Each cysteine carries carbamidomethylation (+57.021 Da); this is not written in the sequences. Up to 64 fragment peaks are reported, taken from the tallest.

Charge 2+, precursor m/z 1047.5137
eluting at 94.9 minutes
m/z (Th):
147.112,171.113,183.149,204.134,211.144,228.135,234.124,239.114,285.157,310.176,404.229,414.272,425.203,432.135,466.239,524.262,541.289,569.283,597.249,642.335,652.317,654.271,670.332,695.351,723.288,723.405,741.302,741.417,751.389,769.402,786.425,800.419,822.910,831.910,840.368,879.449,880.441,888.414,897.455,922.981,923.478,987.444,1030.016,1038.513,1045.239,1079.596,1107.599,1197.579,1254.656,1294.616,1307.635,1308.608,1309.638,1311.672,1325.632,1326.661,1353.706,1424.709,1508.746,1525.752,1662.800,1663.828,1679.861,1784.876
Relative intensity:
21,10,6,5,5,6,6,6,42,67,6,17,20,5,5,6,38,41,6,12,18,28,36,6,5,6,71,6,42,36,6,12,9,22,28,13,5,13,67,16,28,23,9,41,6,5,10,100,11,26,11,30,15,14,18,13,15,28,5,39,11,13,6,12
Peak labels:
y11	1197.579
y7	741.302
y2	310.176
b8	897.455
b7-H2O	751.389
b3	285.157
b5	569.283
p-H2O^2	1038.513
y14	1525.752
a5	541.289
b7	769.402
b6	670.332
y12-NH3	1308.608
y13	1424.709
y6	654.271
y8	840.368
y9	987.444
y15^2	831.910
y1	147.112
y3	425.203
b6-H2O	652.317
y12	1325.632
b12	1353.706
b8-H2O	879.449
a6	642.335
b17	1784.876
y12-H2O	1307.635
b11	1254.656
y15	1662.800
b2	171.113
b10	1107.599
y15-H2O^2	822.910
y5	597.249
internal-IN	228.135
internal-PL-CO	183.149
internal-HT	239.114
internal-PL	211.144
a10	1079.596
b8-NH3	880.441
internal-HTVQ	466.239
y14-NH3	1508.746
y7-H2O	723.288
What it could be: {"GINFHTVQPLFVSGGDDYK": "99%"}
Molecular formula: C96H140N24O29; Calculated monoisotopic mass: 2093.0218 Da; Error: -4.3 ppm; Explained intensity: 81%; Backbone bonds with an ion: 15 of 18; From protein: Coatomer subunit alpha (NEMVEDRAFT_v1g187173, A7S9A4); Protein positions: 56-74; Taxon: Nematostella vectensis; Residues the ladder does not order: G1-I2, P9-L10, G15-D16

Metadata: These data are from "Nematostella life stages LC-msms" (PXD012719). The sample originates from Nematostella vectensis. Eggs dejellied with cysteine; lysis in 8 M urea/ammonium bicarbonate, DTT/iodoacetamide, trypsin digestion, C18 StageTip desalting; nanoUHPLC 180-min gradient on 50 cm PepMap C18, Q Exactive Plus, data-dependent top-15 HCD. Proteolytic enzyme: trypsin. Method used for fragmentation: HCD.